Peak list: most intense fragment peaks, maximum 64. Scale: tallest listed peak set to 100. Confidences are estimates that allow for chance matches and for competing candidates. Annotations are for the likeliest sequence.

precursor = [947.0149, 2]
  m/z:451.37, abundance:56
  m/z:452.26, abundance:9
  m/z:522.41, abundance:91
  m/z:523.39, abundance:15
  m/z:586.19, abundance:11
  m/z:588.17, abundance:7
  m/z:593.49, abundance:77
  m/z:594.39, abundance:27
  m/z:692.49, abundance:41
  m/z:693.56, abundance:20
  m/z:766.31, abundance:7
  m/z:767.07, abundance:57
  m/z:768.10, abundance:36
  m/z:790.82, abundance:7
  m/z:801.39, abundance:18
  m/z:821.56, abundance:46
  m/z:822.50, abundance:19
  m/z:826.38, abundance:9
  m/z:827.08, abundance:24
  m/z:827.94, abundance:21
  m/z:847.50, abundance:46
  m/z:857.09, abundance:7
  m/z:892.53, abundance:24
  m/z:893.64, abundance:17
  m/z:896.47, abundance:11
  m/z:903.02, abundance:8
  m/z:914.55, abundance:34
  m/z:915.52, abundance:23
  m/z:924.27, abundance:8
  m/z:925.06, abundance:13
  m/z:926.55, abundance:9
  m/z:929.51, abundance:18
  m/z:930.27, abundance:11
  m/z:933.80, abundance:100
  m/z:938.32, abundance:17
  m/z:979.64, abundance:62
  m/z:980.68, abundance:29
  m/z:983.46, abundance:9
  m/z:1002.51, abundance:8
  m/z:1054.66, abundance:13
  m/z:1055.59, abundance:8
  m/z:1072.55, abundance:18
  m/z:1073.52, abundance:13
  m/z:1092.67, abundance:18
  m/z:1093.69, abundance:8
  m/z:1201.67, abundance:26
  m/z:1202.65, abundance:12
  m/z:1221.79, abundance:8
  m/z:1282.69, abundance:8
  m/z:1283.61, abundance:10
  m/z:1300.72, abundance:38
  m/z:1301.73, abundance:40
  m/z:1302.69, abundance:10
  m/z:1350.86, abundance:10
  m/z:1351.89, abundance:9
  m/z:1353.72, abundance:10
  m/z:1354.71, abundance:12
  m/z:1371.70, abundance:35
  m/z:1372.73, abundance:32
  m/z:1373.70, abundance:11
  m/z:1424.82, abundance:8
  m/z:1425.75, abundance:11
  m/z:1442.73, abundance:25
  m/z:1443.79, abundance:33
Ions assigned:
y1	451.37
y1 isotope	452.26
y2	522.41
y2 isotope	523.39
y3	593.49
y3 isotope	594.39
y4	692.49
y4 isotope	693.56
y12++	790.82
b7	801.39
y5	821.56
y5 isotope	822.50
y6	892.53
y6 isotope	893.64
b8-H2O	896.47
b8	914.55
b8 isotope	915.52
p-H2O++	938.32
y7	979.64
y7 isotope	980.68
b9-H2O	983.46
b10	1072.55
b10 isotope	1073.52
y8	1092.67
y8 isotope	1093.69
b11	1201.67
b11 isotope	1202.65
y9	1221.79
b12-H2O	1282.69
b12-NH3	1283.61
b12	1300.72
y10	1350.86
y10 isotope	1351.89
b13-H2O	1353.72
b13-NH3	1354.71
b13	1371.70
b13 isotope	1372.73
b14-H2O	1424.82
b14-NH3	1425.75
b14	1442.73
Proposed sequence: LAETQEEISAEVAAK[TMTpro]
Certainty: firm
Could also be: none in contention
PTMs: a TMTpro tag on K15; Share of listed intensity explained: 65%; Backbone bonds with an ion: 11 of 14; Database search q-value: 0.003; Source protein: Putative RNA-binding protein Luc7-like 2 (LUC7L2, Q9Y383); Residues: 108-122; Protein's organism: Homo sapiens

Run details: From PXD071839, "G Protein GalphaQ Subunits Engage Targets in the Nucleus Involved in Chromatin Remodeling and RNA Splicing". The origin of the sample is Homo sapiens. Enzyme used for proteolysis: trypsin. How were the spectra acquired? On Orbitrap Fusion, using CID. Fragment tolerance: 0.5 m/z.